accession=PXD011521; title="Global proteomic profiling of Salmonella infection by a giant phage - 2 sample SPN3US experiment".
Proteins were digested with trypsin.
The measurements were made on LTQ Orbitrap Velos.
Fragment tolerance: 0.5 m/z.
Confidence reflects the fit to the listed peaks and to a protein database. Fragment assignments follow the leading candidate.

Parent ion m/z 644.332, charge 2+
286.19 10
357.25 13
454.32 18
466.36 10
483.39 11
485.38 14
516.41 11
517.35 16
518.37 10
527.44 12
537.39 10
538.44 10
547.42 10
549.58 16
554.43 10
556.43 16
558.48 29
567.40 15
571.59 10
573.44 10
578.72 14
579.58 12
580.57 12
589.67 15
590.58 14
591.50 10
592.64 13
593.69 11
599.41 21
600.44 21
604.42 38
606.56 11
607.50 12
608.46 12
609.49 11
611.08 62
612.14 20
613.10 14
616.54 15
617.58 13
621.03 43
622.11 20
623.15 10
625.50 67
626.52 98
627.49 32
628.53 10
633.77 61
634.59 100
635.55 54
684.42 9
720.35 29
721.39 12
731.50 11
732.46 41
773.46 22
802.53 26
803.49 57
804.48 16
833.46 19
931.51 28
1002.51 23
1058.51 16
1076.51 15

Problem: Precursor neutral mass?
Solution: (m/z − 1.00728) × 2 = 1286.649 Da.

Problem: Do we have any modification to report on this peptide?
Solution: The answer is no.

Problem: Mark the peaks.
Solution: 517.35 is y4, 604.42 is y5 +S, 732.46 is y6 +Q, 803.49 is y7 +A, 931.51 is y8 +Q, 466.36 is y8^2, 1002.51 is y9 +A, 558.48 is y10^2 +L, 286.19 is b3 +TAL, 357.25 is b4 +A, 485.38 is b5 +Q, 556.43 is b6 +A, 684.42 is b7 +Q, 804.48 is y7 isotope

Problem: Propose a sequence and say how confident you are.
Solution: TALAQAQSDLNR (confident, 99%)

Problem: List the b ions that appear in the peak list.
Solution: b3, b4, b5, b6 and b7.

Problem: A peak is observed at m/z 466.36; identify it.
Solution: For m/z 466.36, the assignment is y8^2: the last 8 residues (QAQSDLNR), charge 2+.